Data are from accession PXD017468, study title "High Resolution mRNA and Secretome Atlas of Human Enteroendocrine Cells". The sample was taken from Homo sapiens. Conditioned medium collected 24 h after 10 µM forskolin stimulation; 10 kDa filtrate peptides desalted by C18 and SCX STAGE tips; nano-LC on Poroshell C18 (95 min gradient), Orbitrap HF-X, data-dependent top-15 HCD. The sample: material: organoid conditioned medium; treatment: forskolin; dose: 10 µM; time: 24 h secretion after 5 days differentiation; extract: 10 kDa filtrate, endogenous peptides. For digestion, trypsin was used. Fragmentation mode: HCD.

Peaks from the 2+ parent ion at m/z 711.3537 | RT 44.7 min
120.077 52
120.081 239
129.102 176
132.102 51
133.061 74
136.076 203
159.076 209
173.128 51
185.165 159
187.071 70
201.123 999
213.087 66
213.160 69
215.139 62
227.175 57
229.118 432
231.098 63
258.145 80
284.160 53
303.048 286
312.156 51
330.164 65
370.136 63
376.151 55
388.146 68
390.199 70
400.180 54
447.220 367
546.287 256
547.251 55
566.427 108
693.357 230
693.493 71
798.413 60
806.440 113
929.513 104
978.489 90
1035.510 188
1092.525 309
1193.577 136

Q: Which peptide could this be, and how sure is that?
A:
- DLTGGGDLFVGNEK, confident

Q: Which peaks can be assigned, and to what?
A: imm(F) (120.081), y1-18 (129.102), internal TG (159.076), a2 (201.123), internal LT (215.139), b2 (229.118), y2-18 (258.145), b3-18 (312.156), b3 (330.164), y3 (390.199), internal VGNE (400.180), y4 (447.220), y5 (546.287), y6 (693.357), y7 (806.440), y9 (978.489), y10 (1035.510), y11 (1092.525), y12 (1193.577)

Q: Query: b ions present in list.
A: b2 and b3.